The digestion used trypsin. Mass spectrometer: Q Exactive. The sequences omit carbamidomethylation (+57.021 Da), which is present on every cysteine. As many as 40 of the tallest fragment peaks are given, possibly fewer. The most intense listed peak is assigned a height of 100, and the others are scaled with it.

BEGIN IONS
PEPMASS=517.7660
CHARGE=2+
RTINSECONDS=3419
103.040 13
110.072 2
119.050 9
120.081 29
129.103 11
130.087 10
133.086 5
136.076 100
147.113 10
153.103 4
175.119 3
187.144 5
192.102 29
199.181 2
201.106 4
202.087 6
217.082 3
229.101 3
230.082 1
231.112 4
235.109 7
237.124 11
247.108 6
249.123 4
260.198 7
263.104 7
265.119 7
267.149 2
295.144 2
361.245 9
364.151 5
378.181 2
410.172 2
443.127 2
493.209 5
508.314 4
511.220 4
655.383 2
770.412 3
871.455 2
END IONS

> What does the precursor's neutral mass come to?
The m/z less the proton mass (1.00728), all multiplied by 2, is 1033.517 Da.

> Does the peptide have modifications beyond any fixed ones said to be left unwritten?
No, there is none to report.

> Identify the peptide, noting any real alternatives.
YTDFFTLK
Certainty: 99%

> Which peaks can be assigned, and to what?
y1 147.113 | y2 260.198 | y3 361.245 | y4 508.314 | y5 655.383 | y6 770.412 | y7 871.455 | b2 265.119 | y1-H2O 129.103 | y1-NH3 130.087 | b2-H2O 247.108 | a2 237.124 | int(TD) 217.082 | int(FT-H2O) 231.112 | int(DF-CO) 235.109 | int(FT) 249.123 | int(DF) 263.104 | int(FF-CO) 267.149 | int(FF) 295.144 | int(TDF) 364.151 | int(DFF) 410.172 | int(TDFF) 511.220 | imm(F) 120.081 | imm(Y) 136.076

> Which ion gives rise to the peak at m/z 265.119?
m/z 265.119 corresponds to b2, i.e. the first 2 residues (YT), charge 1+.

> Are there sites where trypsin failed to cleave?
No.